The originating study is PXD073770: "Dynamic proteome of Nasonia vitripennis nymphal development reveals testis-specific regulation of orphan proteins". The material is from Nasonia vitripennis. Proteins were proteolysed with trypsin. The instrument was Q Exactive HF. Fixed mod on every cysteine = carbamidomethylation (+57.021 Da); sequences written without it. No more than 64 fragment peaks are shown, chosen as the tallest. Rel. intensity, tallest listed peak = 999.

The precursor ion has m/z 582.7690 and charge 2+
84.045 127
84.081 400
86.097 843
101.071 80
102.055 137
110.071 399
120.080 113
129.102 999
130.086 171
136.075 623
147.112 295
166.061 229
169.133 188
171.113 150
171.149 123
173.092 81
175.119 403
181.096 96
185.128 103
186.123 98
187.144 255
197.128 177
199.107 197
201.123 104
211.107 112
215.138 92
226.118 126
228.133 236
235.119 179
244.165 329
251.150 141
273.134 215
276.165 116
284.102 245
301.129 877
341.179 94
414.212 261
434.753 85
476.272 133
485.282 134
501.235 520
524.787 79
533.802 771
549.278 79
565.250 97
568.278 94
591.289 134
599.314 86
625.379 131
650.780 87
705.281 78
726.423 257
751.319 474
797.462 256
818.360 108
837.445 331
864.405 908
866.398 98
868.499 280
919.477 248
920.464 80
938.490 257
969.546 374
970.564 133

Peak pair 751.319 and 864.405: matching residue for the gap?
That is a gap of 113.086, so it matches leucine or isoleucine (L/I) (residue mass 113.084).

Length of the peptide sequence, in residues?
Length: 9 residues.

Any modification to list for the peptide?
No modification to report.

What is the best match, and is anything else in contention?
YHLCSPMTR
Chance of being right: 99%
Could also be: none

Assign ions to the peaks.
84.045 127 unknown
84.081 400 unknown
86.097 843 imm L/I
101.071 80 unknown
102.055 137 unknown
110.071 399 imm H
120.080 113 unknown
129.102 999 unknown
130.086 171 unknown
136.075 623 imm Y
147.112 295 unknown
166.061 229 unknown
169.133 188 unknown
171.113 150 unknown
171.149 123 unknown
173.092 81 unknown
175.119 403 y1
181.096 96 unknown
185.128 103 unknown
186.123 98 unknown
187.144 255 unknown
197.128 177 unknown
199.107 197 unknown
201.123 104 unknown
211.107 112 unknown
215.138 92 unknown
226.118 126 unknown
228.133 236 unknown
235.119 179 unknown
244.165 329 unknown
251.150 141 unknown
273.134 215 a2
276.165 116 y2
284.102 245 unknown
301.129 877 b2
341.179 94 unknown
414.212 261 b3
434.753 85 unknown
476.272 133 unknown
485.282 134 unknown
501.235 520 y8²⁺
524.787 79 unknown
533.802 771 unknown
549.278 79 unknown
565.250 97 unknown
568.278 94 unknown
591.289 134 y5
599.314 86 unknown
625.379 131 unknown
650.780 87 unknown
705.281 78 unknown
726.423 257 unknown
751.319 474 y6
797.462 256 unknown
818.360 108 unknown
837.445 331 unknown
864.405 908 y7
866.398 98 unknown
868.499 280 unknown
919.477 248 unknown
920.464 80 unknown
938.490 257 unknown
969.546 374 unknown
970.564 133 unknown
Apparently also in the isolation window: VPTAATSHLLR, charge 2, m/z 583.34; its peaks: b2 197.13, y5 625.38, y6 726.42, y7 797.46, y8 868.50, y9 969.55